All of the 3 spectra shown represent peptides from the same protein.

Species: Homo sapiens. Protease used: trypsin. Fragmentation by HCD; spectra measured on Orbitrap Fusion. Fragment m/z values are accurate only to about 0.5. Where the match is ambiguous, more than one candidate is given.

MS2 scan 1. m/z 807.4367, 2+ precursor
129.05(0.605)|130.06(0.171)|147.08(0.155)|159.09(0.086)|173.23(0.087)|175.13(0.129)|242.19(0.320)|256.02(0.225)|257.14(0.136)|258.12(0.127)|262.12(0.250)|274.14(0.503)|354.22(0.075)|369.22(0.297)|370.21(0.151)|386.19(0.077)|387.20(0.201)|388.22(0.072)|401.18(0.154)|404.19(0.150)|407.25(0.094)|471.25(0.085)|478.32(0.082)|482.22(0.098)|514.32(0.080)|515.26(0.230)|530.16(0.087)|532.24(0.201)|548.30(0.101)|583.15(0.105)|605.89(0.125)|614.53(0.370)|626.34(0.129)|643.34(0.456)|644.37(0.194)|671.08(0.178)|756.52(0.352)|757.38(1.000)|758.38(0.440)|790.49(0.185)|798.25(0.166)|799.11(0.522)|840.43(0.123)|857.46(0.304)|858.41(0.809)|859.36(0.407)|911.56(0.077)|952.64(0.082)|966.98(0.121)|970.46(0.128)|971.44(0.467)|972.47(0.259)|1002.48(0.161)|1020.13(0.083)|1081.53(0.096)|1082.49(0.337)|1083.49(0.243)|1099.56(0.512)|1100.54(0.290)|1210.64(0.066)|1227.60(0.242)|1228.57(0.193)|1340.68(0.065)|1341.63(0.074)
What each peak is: 147.08 = y1 +K, 404.19 = y3 +QE, 532.24 = y4 +Q, 757.38 = y6 +PQ, 858.41 = y7 +T, 971.44 = y8 +I, 1099.56 = y9 +Q, 1227.60 = y10 +K, 614.53 = y10 2+, 1340.68 = y11 +I, 671.08 = y11 2+, 274.14 = b2 +WS, 387.20 = b3 +I, 515.26 = b4 +K, 643.34 = b5 +Q, 756.52 = b6 +I, 857.46 = b7 +T, 1082.49 = b9 +PQ, 129.05 = y1-H2O, 386.19 = y3-H2O, 514.32 = y4-H2O, 1081.53 = y9-H2O, 256.02 = b2-H2O, 369.22 = b3-H2O, 626.34 = b5-NH3, 840.43 = b7-NH3 or y7-H2O, 798.25 = parent-H2O 2+, 388.22 = b3 M+1, 644.37 = b5 M+1, 758.38 = y6 M+1, 859.36 = y7 M+1, 972.47 = y8 M+1, 1083.49 = b9 M+1, 1100.54 = y9 M+1, 1228.57 = y10 M+1
Top hit: WSIKQITPQQQEK (prob. 99%)

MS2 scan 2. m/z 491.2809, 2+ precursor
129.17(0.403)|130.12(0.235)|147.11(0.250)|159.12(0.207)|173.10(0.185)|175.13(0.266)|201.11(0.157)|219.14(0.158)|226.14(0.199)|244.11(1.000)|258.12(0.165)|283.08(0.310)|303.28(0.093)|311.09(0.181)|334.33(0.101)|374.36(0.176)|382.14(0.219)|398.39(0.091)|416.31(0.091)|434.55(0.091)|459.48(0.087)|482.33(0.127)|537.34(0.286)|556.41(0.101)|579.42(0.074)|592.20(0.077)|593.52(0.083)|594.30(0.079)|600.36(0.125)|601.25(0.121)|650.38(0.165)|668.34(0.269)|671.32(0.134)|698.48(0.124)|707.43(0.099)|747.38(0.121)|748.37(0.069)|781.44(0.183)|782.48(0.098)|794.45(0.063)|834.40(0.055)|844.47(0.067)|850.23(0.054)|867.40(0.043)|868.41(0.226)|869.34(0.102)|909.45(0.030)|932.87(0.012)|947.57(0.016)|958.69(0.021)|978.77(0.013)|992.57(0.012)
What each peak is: 147.11 = y1 +K, 303.28 = y2 +R, 374.36 = y3 +A, 537.34 = y4 +Y, 668.34 = y5 +M, 781.44 = y6 +L, 868.41 = y7 +S, 201.11 = b2 +LS, 129.17 = y1-H2O, 650.38 = y5-H2O, 173.10 = a2, 482.33 = parent-H2O 2+, 782.48 = y6 M+1, 869.34 = y7 M+1
Top hit: LSLMYARK (prob. 99%)

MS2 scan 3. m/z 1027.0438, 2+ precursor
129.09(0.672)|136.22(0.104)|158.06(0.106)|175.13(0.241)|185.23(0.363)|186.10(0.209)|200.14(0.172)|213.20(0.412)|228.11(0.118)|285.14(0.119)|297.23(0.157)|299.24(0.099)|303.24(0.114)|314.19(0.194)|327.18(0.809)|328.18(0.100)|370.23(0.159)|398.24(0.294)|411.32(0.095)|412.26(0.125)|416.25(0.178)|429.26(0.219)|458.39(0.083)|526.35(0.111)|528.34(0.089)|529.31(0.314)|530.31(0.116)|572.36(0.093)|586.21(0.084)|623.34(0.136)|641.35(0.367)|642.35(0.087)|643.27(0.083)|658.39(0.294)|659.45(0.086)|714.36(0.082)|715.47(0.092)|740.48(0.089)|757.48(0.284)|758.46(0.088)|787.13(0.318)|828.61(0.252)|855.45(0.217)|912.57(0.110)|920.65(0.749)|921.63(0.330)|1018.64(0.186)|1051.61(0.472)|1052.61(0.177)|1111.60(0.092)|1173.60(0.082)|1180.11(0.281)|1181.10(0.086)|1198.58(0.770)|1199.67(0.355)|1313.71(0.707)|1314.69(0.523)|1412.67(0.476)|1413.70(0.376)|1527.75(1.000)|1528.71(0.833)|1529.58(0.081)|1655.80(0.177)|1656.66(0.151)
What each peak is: 175.13 = y1 +R, 303.24 = y2 +Q, 416.25 = y3 +I, 529.31 = y4 +L, 658.39 = y5 +E, 757.48 = y6 +V, 920.65 = y7 +Y, 1051.61 = y8 +M, 1198.58 = y9 +F, 1313.71 = y10 +D, 1412.67 = y11 +V, 1527.75 = y12 +D, 1655.80 = y13 +K, 828.61 = y13 2+, 213.20 = b2 +VI, 327.18 = b3 +N, 398.24 = b4 +A, 526.35 = b5 +K, 641.35 = b6 +D, 740.48 = b7 +V, 855.45 = b8 +D, 158.06 = y1-NH3, 285.14 = y2-H2O, 623.34 = b6-H2O, 185.23 = a2, 299.24 = a3, 370.23 = a4, 136.22 = immonium Y, 530.31 = y4 M+1, 642.35 = b6 M+1, 659.45 = y5 M+1, 758.46 = y6 M+1, 921.63 = y7 M+1, 1052.61 = y8 M+1, 1199.67 = y9 M+1, 1314.69 = y10 M+1, 1413.70 = y11 M+1, 1528.71 = y12 M+1, 1656.66 = y13 M+1
Top hit: VINAKDVDFMYVELIQR (prob. 99%)

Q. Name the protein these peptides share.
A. DNA-dependent protein kinase catalytic subunit (PRKDC, P78527).